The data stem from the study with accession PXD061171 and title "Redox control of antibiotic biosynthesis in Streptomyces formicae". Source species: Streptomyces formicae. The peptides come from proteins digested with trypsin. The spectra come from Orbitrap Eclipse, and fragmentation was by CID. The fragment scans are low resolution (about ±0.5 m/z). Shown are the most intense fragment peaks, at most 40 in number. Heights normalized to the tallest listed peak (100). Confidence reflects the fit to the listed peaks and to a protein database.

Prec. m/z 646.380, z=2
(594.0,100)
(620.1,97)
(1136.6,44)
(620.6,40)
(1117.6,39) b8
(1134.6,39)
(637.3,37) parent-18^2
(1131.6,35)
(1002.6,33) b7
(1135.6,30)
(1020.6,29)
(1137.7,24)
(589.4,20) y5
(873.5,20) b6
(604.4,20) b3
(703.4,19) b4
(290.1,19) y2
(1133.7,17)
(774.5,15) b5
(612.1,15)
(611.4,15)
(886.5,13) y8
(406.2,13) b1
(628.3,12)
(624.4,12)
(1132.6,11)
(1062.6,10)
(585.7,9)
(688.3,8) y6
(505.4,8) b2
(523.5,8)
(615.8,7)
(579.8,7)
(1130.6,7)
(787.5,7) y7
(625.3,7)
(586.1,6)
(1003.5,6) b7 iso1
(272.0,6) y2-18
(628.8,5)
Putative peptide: (tmtpro)-TVVVAVEDR [confident]
Molecular formula: C50[13C]7H99N13[15N]2O18 | Theoretical neutral mass: 1290.7468 Da | Matched intensity: 33% | Backbone bonds with an ion: 8 of 8 | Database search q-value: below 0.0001 | Source protein: Small ribosomal subunit protein uS17 (rpsQ, A0ABY3WGD2) | Location: 40-48 | Taxon: Streptomyces formicae | Neutral mass: 1290.745 Da | Order not shown by the fragments: none